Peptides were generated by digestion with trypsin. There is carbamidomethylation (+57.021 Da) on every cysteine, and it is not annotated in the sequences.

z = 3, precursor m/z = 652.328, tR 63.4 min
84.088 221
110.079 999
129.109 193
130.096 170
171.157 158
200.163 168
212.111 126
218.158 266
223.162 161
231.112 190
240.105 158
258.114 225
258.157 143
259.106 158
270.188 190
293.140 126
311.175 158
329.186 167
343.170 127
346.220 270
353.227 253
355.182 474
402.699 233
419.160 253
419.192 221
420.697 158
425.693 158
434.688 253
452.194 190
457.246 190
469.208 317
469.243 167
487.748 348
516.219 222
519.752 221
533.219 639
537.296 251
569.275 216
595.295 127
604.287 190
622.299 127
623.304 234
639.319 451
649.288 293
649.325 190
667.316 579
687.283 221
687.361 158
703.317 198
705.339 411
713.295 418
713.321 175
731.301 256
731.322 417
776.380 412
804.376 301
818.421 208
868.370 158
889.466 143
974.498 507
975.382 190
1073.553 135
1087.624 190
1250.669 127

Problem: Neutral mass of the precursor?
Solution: From (m/z − 1.00728) × 3 we get 1953.962 Da.

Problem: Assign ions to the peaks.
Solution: 329.186 is y3-NH3; 425.693 is b7-H2O(2+); 434.688 is b7(2+); 457.246 is y4-H2O; 519.752 is b9(2+); 533.219 is b4; 569.275 is b10(2+); 604.287 is y5; 667.316 is b6-CH4SO; 703.317 is a6; 705.339 is y6; 713.295 is b6-H2O; 731.322 is b6; 804.376 is b7-CH4SO; 818.421 is y7; 868.370 is b7; 974.498 is y9

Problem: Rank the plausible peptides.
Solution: RM[+15.9949]DNPTHLGVITEEQAK [99%]